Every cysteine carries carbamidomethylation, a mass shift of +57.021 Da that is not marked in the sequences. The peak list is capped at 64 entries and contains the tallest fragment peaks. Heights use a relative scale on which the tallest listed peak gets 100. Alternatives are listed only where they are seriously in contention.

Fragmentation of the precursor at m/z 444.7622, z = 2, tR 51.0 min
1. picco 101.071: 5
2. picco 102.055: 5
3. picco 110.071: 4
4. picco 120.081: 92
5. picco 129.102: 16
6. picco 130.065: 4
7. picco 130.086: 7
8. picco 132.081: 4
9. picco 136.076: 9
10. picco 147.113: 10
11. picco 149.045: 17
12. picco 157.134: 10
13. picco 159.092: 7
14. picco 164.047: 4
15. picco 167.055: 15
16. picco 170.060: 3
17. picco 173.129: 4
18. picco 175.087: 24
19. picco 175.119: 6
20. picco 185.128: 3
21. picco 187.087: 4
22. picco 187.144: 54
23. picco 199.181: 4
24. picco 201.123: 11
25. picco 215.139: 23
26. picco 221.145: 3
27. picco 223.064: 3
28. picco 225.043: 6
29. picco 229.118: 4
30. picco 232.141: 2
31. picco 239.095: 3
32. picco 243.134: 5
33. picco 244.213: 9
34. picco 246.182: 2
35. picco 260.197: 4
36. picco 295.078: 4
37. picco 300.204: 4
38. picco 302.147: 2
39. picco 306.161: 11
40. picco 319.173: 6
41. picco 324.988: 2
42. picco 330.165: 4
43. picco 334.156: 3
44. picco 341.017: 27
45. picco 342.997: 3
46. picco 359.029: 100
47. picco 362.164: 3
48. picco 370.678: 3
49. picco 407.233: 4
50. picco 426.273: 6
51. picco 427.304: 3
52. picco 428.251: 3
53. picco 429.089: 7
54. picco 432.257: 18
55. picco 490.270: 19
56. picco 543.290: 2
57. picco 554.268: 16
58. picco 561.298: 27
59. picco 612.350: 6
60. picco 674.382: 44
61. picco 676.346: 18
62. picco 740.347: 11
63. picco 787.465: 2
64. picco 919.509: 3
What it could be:
1. TLIELGSR - 0.99
Modified residues: none
Error: +2.5 ppm
From protein: Saposin B-type domain-containing protein (EHI_186800, C4LVP7)
Position in protein: 901-908
Annotation: 175.119 y1, 319.173 y3, 432.257 y4, 561.298 y5, 674.382 y6, 787.465 y7, 215.139 b2, 302.147 y3-NH3, 543.290 y5-H2O, 187.144 a2, 102.055 imm(E)

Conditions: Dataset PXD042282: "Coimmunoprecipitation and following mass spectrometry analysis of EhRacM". This sample is of Entamoeba histolytica HM-1:IMSS origin. The sample: strain: HM-1:IMSS; material: trophozoites; genotype: empty vector (pEhEx-HA mock); treatment: DSP crosslinking; medium: BIS medium; extract: anti-HA co-immunoprecipitation eluate. The digesting enzyme was trypsin. Recorded on Orbitrap Fusion Lumos.